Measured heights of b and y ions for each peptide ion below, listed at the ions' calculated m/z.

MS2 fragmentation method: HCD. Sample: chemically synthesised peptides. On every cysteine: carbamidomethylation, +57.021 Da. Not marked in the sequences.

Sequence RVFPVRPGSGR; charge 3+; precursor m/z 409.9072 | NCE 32
[175.119,12] <y1>
[232.140,1] <y2>
[237.127,19] <y5^2+>
[250.653,4] <b4^2+>
[256.177,7] <b2>
[315.178,2] <y6^2+>
[319.172,3] <y3>
[376.194,13] <y4>
[378.237,30] <b6^2+>
[403.245,64] <b3>
[413.238,19] <y8^2+>
[473.247,100] <y5>
[486.772,40] <y9^2+>
[498.791,3] <b9^2+>
[500.298,4] <b4>
[527.301,11] <b10^2+>
[536.307,56] <y10^2+>
[599.366,20] <b5>

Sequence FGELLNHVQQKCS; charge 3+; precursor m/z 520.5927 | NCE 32
[106.050,3] <y1>
[205.097,93] <b2>
[266.081,100] <y2>
[334.140,45] <b3>
[394.175,41] <y3>
[443.714,25] <y7^2+>
[447.224,13] <b4>
[500.735,33] <y8^2+>
[522.234,17] <y4>
[557.277,38] <y9^2+>
[613.819,42] <y10^2+>
[650.293,21] <y5>
[678.340,20] <y11^2+>
[706.851,79] <y12^2+>
[749.361,25] <y6>
[886.420,26] <y7>
[1000.463,25] <y8>
[1113.547,9] <y9>

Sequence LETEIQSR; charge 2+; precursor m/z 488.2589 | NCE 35
[175.119,15] <y1>
[243.134,34] <b2>
[262.151,10] <y2>
[344.182,2] <b3>
[390.210,21] <y3>
[503.294,38] <y4>
[632.336,20] <y5>
[733.384,100] <y6>
[862.427,22] <y7>

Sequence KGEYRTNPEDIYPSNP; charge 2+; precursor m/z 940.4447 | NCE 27
[116.071,4] <y1>
[230.114,14] <y2>
[317.146,5] <y3>
[414.198,100] <y4>
[577.262,23] <y5>
[595.775,13] <b10^2+>
[652.318,20] <b11^2+>
[690.346,4] <y6>
[733.849,37] <b12^2+>
[782.376,12] <b13^2+>
[825.892,12] <b14^2+>
[849.421,10] <b7>
[876.397,4] <y15^2+>
[882.913,90] <b15^2+>
[1190.544,26] <b10>
[1303.628,22] <b11>
[1466.691,75] <b12>